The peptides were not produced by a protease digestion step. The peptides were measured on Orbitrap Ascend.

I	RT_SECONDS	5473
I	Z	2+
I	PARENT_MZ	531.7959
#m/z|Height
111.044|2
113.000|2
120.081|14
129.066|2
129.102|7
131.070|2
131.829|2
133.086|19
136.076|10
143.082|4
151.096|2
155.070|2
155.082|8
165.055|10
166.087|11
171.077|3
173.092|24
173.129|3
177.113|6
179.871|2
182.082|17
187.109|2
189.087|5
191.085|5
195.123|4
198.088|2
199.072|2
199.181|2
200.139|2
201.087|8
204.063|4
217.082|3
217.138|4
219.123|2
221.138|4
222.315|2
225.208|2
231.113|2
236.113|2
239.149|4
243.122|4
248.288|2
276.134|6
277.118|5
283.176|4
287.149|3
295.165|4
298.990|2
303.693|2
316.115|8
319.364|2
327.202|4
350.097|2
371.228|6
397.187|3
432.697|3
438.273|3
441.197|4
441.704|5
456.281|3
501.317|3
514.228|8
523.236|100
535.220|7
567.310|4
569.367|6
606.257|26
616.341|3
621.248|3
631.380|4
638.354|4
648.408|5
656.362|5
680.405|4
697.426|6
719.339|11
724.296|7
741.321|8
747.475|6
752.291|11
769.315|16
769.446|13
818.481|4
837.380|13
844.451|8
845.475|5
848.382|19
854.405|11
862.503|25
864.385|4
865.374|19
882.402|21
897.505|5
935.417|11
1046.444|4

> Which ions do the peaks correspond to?
166.087: y1, 648.408: y5, 747.475: y6, 862.503: y7, 201.087: b2, 316.115: b3, 656.362: b6, 769.446: b7, 897.505: b8, 276.134: y2-H2O, 277.118: y2-NH3, 631.380: y5-NH3, 845.475: y7-NH3, 638.354: b6-H2O, 173.092: a2, 456.281: DVKL internal, 120.081: immonium F

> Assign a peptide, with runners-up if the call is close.
AEDVKLLQF, 99%

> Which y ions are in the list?
y1, y5, y6 and y7.

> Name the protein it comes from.
DNA-directed RNA polymerase II subunit RPB1 (POLR2A, P24928), residues 304 to 312.

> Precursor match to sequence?
The computed m/z is 531.7951; the error is therefore +1.4 ppm.

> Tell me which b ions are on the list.
b2, b3, b6, b7 and b8.